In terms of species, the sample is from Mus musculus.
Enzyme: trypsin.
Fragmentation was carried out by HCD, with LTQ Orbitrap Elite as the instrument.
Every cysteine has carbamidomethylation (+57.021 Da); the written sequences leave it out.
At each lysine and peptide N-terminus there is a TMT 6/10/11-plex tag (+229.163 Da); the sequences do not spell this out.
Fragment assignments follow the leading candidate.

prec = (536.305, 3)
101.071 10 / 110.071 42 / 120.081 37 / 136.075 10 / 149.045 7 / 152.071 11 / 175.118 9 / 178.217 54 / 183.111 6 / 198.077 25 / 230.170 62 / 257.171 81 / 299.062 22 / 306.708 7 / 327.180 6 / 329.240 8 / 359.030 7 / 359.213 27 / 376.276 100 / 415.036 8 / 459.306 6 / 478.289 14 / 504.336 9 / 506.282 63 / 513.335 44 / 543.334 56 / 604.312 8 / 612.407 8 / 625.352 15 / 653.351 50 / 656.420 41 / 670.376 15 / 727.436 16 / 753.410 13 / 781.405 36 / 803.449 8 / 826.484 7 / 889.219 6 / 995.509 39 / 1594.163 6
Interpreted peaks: 376.276 -> y1 +K; 513.335 -> y2 +H; 257.171 -> y2^2; 612.407 -> y3 +V; 306.708 -> y3^2; 727.436 -> y4 +D; 359.213 -> b1 +E; 506.282 -> b2 +F; 653.351 -> b3 +F; 781.405 -> b4 +Q; 995.509 -> b6 +VD; 478.289 -> a2; 625.352 -> a3; 753.410 -> a4; 101.071 -> immonium Q; 110.071 -> immonium H; 120.081 -> immonium F; 230.170 -> intact tag
Top hit: EFFQVDVHK, probability 0.99
Theoretical neutral mass: 1605.8921 Da
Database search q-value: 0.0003
Protein: Glycogen debranching enzyme (Agl, F8VPN4)
Location: 300-308
Species: Mus musculus
Observed mass: 1605.893 Da
Specificity: one end was not made by the enzyme
Order taken from the database: none